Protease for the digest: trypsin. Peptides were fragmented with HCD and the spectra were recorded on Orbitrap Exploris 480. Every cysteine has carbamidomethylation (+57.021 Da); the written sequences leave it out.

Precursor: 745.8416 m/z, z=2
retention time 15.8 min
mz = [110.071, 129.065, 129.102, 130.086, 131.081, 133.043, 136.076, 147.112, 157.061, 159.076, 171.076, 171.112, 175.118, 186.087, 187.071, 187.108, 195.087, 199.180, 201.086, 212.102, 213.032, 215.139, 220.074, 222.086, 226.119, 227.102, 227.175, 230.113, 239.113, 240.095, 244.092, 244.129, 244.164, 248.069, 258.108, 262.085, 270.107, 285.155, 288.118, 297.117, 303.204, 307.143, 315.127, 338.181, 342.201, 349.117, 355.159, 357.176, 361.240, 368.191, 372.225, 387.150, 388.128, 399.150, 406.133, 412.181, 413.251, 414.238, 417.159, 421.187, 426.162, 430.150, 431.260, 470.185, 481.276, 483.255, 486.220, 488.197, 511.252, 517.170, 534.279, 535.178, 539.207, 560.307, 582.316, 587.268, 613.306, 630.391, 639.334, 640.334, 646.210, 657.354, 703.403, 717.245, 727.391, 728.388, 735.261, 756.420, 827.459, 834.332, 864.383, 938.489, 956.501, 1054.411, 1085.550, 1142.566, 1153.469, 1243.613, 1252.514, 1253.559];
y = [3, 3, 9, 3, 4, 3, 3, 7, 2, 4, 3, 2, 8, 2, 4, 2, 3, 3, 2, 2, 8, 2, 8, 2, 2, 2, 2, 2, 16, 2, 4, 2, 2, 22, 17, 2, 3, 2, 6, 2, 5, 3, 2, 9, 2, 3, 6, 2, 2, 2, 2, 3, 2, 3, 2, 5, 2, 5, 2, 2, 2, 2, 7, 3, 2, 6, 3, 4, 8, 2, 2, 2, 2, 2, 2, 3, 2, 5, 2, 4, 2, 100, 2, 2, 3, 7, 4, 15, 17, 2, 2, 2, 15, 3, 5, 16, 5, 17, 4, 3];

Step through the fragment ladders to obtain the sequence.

Precursor at m/z 745.8416 and 2+, hence neutral mass 1489.669 Da.

y series, C-terminal end first, starting from the mass of water plus a proton (19.018):
y1 147.112: +128.094 = K
y(n) 303.204: +156.092 = possibly R, or G + V (order not shown)
y(n) 431.260: +128.056 = Q
y(n) 560.307: +129.047 = E
y(n) 657.354: +97.047 = P
y(n) 756.420: +99.066 = V
y(n) 827.459: +71.039 = A
y(n) 956.501: +129.042 = E
y(n) 1085.550: +129.049 = E
y(n) 1142.566: +57.016 = G
y(n) 1243.613: +101.047 = T
The gap from the last y ion to the whole peptide (MH+) is 247.06, which corresponds to possibly C(+57.02) + S (order not shown)

The b series goes from the N-terminus, and its starting value is a proton (1.007):
b2 248.069: +247.062 = possibly C(+57.02) + S (order not shown)
b3 349.117: +101.048 = T
b4 406.133: +57.016 = G
b5 535.178: +129.045 = E
b7 735.261: +200.083 = possibly A + E (order not shown)
b8 834.332: +99.071 = V

Reading, N- to C-terminus: [247.062]TGEEAVPEQ[156.092]K (unresolved stretches are given as masses).

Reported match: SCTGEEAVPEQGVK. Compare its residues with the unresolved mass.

247.062 = SC(cam) (calculated 247.063)
156.092 = GV (calculated 156.090)
Its calculated mass is 1489.672 Da, and the precursor gives 1489.669.

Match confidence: very high
Peak annotations: [(129.102, "y1-H2O"), (130.086, "y1-NH3"), (131.081, "internal-TG-CO"), (133.043, "immonium C(cam)"), (147.112, "y1"), (159.076, "internal-TG"), (171.112, "internal-AV"), (186.087, "internal-QG"), (187.071, "internal-GE"), (201.086, "internal-EA"), (220.074, "a2"), (227.102, "internal-PE"), (230.113, "internal-EQ-CO"), (240.095, "internal-EQ-H2O"), (248.069, "b2"), (258.108, "internal-EQ"), (262.085, "internal-CT"), (270.107, "internal-TGE-H2O"), (285.155, "internal-QGV"), (288.118, "internal-TGE"), (297.117, "internal-EQG-H2O"), (303.204, "y3"), (315.127, "internal-EQG"), (349.117, "b3"), (355.159, "internal-PEQ"), (387.150, "internal-GEEA"), (388.128, "b4-H2O"), (406.133, "b4"), (412.181, "internal-PEQG"), (413.251, "y4-H2O"), (414.238, "y8^2"), (417.159, "internal-TGEE"), (431.260, "y4"), (511.252, "internal-PEQGV"), (517.170, "b5-H2O"), (535.178, "b5"), (560.307, "y5"), (613.306, "y12-H2O^2"), (640.334, "y6-NH3"), (646.210, "b6-H2O"), (657.354, "y6"), (717.245, "b7-H2O"), (735.261, "b7"), (756.420, "y7"), (827.459, "y8"), (834.332, "b8"), (938.489, "y9-H2O"), (956.501, "y9"), (1085.550, "y10"), (1142.566, "y11"), (1243.613, "y12")]